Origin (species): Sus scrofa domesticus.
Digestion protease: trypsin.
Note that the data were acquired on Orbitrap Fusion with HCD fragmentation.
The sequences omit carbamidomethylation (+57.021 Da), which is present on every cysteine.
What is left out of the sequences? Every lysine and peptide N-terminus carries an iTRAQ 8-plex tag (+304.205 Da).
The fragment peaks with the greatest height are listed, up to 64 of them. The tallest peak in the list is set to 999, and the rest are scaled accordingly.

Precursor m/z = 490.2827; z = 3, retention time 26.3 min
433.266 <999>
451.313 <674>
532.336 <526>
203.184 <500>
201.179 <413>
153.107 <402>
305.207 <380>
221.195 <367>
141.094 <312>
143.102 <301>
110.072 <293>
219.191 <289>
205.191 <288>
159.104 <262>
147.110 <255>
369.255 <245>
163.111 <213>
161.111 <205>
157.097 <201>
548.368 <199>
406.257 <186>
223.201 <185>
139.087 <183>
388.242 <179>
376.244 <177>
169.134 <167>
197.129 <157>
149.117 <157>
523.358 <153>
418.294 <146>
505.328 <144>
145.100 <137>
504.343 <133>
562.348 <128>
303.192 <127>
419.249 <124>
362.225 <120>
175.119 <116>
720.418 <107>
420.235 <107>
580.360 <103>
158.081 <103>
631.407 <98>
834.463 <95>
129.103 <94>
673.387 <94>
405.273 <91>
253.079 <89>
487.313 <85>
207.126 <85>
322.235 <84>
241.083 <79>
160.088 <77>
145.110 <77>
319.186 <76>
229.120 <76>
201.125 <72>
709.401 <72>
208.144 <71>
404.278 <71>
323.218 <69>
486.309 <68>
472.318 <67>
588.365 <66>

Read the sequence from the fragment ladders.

The precursor m/z of 490.2827 at charge 3+ translates to a neutral mass of 1467.826 Da.

y ions in order from the C-terminus, measured from water plus a proton (19.018):
y1 451.313: +432.295 = K(+304.21)
y2 580.360: +129.047 = E
y3 709.401: +129.041 = E
From the final y ion to the full peptide (MH+): 759.43 = a gap of unknown composition

Series: b; read from: N-terminus; start: a proton (1.007):
b1 433.266: +432.259 = Q with the terminal +304.21
b2 532.336: +99.070 = V
b3 631.407: +99.071 = V

Across the two ladders, b 631.407 to the complement of y 709.401: 129.03 = E

QVVEEEK matches; calculated mass 1467.839 Da.

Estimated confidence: near certain, 98%
Fragment annotation: 405.273 a1, 433.266 b1, 451.313 y1, 504.343 a2, 532.336 b2, 562.348 y2-H2O, 580.360 y2, 631.407 b3, 709.401 y3